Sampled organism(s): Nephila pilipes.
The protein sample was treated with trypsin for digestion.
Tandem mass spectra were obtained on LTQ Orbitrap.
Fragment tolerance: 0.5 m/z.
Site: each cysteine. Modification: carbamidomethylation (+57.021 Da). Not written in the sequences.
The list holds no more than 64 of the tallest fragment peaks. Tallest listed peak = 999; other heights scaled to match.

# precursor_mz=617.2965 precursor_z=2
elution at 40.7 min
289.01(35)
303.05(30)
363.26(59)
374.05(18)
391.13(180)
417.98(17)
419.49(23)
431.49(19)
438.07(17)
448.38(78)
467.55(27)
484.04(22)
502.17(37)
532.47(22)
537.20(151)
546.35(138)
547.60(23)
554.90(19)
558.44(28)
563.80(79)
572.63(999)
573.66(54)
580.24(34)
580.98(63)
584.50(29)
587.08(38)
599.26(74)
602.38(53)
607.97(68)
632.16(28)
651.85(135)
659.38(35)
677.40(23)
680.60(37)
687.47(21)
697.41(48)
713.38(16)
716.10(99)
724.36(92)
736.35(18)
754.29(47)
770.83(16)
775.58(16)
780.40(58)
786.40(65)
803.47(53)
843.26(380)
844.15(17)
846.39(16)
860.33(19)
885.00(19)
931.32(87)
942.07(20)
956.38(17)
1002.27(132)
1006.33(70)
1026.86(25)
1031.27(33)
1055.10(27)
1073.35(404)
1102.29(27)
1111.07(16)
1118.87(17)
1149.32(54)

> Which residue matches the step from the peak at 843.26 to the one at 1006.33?
gap=163.07; residue=tyrosine (Y); residue mass=163.06

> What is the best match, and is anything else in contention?
1) GIGYGPGGGSGAAAAA: near certain, 99%

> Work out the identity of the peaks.
303.05 y4, 391.13 b4, 602.38 b7, 632.16 y9, 659.38 b8, 716.10 b9, 786.40 y11, 803.47 b10, 843.26 y12, 844.15 y12 M+1, 860.33 b11, 931.32 b12, 1002.27 b13, 1006.33 y13, 1073.35 b14

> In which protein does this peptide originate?
Major ampullate spidroin 3B variant 1 (MaSp3B1, A0A8X6QY90), residues 193 to 208.

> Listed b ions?
b4, b7, b8, b9, b10, b11, b12, b13 and b14.

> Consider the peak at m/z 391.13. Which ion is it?
Ion b4 is the peak at m/z 391.13: the first 4 residues (GIGY), charge 1+.

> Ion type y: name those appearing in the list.
y4, y9, y11, y12 and y13.